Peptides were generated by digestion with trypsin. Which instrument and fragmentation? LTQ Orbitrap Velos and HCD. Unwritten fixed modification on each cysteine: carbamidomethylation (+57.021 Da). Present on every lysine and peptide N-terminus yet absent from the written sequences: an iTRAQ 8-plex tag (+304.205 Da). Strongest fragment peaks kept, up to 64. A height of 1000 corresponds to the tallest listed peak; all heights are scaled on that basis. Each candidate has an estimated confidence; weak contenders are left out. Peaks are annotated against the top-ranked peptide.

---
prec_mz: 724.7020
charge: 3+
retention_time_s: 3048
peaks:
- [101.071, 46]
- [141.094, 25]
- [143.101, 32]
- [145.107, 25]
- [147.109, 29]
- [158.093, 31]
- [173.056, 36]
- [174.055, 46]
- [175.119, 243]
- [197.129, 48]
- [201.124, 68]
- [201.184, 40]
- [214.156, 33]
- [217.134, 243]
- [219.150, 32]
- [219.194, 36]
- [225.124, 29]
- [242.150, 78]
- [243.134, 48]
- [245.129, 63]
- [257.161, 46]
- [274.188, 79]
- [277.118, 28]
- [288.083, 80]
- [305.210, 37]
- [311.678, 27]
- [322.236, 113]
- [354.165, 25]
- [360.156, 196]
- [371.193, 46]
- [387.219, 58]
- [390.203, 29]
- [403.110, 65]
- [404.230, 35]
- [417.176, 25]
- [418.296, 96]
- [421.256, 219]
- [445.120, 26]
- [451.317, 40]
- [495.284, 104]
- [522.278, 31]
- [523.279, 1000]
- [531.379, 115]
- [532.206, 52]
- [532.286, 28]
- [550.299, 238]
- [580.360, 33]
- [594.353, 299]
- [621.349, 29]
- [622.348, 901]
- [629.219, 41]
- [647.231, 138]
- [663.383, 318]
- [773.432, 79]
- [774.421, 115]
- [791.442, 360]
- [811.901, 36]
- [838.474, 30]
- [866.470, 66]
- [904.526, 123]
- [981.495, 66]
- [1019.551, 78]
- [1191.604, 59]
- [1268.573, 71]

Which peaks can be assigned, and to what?
ion	m/z
y1 +R	175.119
y2 +V	274.188
y3 +F	421.256
y4 +E	550.299
y5 +L	663.383
y6 +Q	791.442
y7 +I	904.526
y8 +D	1019.551
y10 +GD	1191.604
b1 +W[Dioxidation]	523.279
b2 +V	622.348
b4 +PF	866.470
b5 +D	981.495
b8 +GDD	1268.573
y1-17	158.093
y2-17	257.161
y3-17	404.230
y4-18	532.286
y6-18	773.432
y6-17	774.421
y6-18^2	387.219
a1	495.284
a2	594.353
a4	838.474
int. DG	173.056
int. VP	197.129
int. IQ-28	214.156
int. PF-28	217.134
int. LE-18	225.124
int. IQ	242.150
int. LE	243.134
int. PF	245.129
int. EF	277.118
int. DGD	288.083
int. PFD	360.156
int. QLE	371.193
int. LEF	390.203
int. DGDD	403.110
int. PFDG	417.176
int. PFDGD	532.206
int. PFDGDD	647.231
Imm-Q	101.071
whole tag	305.210

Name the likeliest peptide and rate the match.
W[Dioxidation]VPFDGDDIQLEFVR - very likely